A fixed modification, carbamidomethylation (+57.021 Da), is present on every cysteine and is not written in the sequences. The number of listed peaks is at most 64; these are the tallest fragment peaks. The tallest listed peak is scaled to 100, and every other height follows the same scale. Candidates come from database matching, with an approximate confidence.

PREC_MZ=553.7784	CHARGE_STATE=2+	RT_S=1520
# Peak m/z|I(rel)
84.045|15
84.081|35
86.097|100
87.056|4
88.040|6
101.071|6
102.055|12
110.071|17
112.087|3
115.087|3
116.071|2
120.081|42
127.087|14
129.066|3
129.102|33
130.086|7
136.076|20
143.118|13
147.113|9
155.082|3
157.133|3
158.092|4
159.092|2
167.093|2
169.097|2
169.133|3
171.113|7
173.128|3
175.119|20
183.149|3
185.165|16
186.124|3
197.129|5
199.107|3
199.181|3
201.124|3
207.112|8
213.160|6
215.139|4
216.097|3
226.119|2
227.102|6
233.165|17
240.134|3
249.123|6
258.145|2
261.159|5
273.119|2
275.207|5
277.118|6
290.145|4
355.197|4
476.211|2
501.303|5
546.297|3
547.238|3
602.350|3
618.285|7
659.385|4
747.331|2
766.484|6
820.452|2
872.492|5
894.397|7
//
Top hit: VIFEAAGEDR
Certainty: confident
Competing matches: none close
Modified residues: none | Elemental formula: C48H75N13O17 | Bonds covered: 6 of 9
Fragment matches:
175.12 → y1
290.15 → y2
476.21 → y4
618.29 → y6
747.33 → y7
894.40 → y8
213.16 → b2
158.09 → y1-NH3
273.12 → y2-NH3
185.17 → a2
84.05 → imm. E-H2O
86.10 → imm. L/I
88.04 → imm. D
102.06 → imm. E
112.09 → imm. R-NH3
120.08 → imm. F

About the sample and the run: Proteolytic enzyme: trypsin. Fragmentation was carried out by HCD.